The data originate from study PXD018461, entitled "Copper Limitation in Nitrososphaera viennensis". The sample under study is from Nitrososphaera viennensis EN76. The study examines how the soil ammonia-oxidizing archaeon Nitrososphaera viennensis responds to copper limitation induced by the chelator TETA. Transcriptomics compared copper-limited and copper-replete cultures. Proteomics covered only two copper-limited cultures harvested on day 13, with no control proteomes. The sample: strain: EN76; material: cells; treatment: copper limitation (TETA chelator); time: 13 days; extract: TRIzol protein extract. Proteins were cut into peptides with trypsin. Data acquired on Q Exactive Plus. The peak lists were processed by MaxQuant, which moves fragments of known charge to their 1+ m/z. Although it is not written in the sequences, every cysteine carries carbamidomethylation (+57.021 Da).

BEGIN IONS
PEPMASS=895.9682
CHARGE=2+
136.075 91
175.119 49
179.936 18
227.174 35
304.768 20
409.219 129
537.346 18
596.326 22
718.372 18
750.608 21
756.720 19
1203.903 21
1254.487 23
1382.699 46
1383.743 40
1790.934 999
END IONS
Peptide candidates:
1. ILIAEDERDVLDAYR (confidence 0.60)
Interpreted peaks:
  136.075 imm(Y)
  175.119 y1
  227.174 b2
  409.219 y3
  718.372 b13-H2O++
  1382.699 b12
  1790.934 prec